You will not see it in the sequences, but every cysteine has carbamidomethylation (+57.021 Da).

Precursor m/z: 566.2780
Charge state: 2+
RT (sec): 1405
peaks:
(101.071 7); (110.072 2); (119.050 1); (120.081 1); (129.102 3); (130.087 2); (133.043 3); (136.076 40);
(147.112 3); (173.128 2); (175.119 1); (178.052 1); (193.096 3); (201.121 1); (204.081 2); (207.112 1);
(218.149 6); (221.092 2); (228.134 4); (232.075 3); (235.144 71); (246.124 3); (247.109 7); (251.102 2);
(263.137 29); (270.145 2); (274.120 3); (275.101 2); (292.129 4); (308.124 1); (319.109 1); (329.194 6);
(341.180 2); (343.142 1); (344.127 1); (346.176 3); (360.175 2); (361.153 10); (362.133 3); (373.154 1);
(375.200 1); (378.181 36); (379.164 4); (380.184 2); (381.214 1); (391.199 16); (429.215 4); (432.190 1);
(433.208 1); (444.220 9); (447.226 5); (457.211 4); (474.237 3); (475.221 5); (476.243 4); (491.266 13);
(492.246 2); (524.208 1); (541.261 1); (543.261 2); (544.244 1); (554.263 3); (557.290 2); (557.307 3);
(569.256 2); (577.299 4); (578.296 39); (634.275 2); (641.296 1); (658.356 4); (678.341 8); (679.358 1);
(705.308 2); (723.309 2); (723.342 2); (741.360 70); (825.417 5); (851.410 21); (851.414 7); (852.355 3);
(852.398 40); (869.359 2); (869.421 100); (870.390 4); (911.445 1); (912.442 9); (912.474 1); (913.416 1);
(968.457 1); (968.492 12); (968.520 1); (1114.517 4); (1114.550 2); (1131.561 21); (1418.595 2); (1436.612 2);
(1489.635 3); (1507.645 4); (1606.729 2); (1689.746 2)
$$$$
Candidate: YVQYSICAK - 99%
Molecular formula: C51H78N12O15S
Mass error: -1.4 ppm
Share of listed intensity explained: 76%
Cleavages seen: 8 of 8
Fragment annotation: 147.112 [y1+]; 218.149 [y2+]; 378.181 [y3+]; 491.266 [y4+]; 578.296 [y5+]; 741.360 [y6+]; 869.421 [y7+]; 968.492 [y8+]; 263.137 [b2+]; 391.199 [b3+]; 554.263 [b4+]; 641.296 [b5+]; 129.102 [y1-H2O+]; 130.087 [y1-NH3+]; 201.121 [y2-NH3+]; 361.153 [y3-NH3+]; 474.237 [y4-NH3+]; 723.342 [y6-H2O+]; 851.410 [y7-H2O+]; 852.398 [y7-NH3+]; 235.144 [a2+]; 1131.561 [parent+]; 204.081 [CA-CO internal]; 228.134 [VQ internal]; 232.075 [CA internal]; 251.102 [YS internal]; 274.120 [IC internal]; 292.129 [QY internal]; 379.164 [QYS internal]; 432.190 [SICA internal]; 492.246 [QYSI internal]; 101.071 [imm Q]; 133.043 [imm C(cam)]; 136.076 [imm Y]

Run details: Sampled organism(s): Schistosoma haematobium. First in-depth proteomic characterisation of Schistosoma haematobium extracts that interact with the host: adult excretory/secretory products, adult tegument, egg excretory/secretory products and soluble egg antigens. Adult ES, tegument and egg ES were fractionated by OFFGEL electrophoresis into 24 fractions per replicate, while soluble egg antigen samples were digested in solution; numbers of replicates differ between extracts. Recorded for this sample: strain: Egyptian strain. The proteins had been digested by trypsin. The mass spectrometer used for acquisition was TripleTOF 5600.